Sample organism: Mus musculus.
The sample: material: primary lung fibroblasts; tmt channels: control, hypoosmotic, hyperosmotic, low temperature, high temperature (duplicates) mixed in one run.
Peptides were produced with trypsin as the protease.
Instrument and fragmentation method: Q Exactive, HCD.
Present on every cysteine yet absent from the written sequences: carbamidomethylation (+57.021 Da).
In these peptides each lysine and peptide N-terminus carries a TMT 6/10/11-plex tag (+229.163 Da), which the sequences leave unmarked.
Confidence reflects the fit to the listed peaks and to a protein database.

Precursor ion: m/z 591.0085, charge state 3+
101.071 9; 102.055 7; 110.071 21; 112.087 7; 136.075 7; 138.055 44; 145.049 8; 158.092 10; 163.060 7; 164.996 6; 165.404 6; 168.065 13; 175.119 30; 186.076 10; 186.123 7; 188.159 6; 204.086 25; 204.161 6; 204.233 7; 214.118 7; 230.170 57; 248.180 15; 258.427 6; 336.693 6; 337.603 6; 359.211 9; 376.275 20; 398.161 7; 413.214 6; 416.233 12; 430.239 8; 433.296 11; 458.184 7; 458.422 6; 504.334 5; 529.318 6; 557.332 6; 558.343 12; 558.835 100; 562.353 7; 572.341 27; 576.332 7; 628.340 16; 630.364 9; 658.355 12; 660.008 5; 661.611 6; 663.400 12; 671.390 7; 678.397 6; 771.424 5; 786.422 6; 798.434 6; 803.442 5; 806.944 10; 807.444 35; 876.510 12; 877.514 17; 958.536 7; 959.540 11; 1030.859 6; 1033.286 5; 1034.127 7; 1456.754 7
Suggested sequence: GEIEQKPTPASR
P(correct): 0.99
Error: -0.3 ppm
Share of listed intensity explained: 30%
Bonds covered: 7 of 11
Protein's organism: Mus musculus
Precursor neutral mass: 1770.004 Da
Assignments:
101.071 9 (imm(Q)); 102.055 7 (imm(E)); 110.071 21 (?); 112.087 7 (imm(R-17)); 136.075 7 (?); 138.055 44 (?); 145.049 8 (?); 158.092 10 (y1-17); 163.060 7 (?); 164.996 6 (?); 165.404 6 (?); 168.065 13 (?); 175.119 30 (y1); 186.076 10 (?); 186.123 7 (?); 188.159 6 (?); 204.086 25 (?); 204.161 6 (?); 204.233 7 (?); 214.118 7 (?); 230.170 57 (tag ion); 248.180 15 (?); 258.427 6 (?); 336.693 6 (?); 337.603 6 (?); 359.211 9 (?); 376.275 20 (?); 398.161 7 (?); 413.214 6 (y4-17); 416.233 12 (b2); 430.239 8 (y4); 433.296 11 (?); 458.184 7 (?); 458.422 6 (?); 504.334 5 (?); 529.318 6 (b3); 557.332 6 (y8(2+)); 558.343 12 (?); 558.835 100 (?); 562.353 7 (?); 572.341 27 (b6(2+)); 576.332 7 (?); 628.340 16 (y6); 630.364 9 (a4); 658.355 12 (b4); 660.008 5 (?); 661.611 6 (?); 663.400 12 (?); 671.390 7 (b8(2+)); 678.397 6 (y10(2+)); 771.424 5 (?); 786.422 6 (b5); 798.434 6 (?); 803.442 5 (?); 806.944 10 (?); 807.444 35 (?); 876.510 12 (?); 877.514 17 (?); 958.536 7 (?); 959.540 11 (?); 1030.859 6 (?); 1033.286 5 (?); 1034.127 7 (?); 1456.754 7 (?)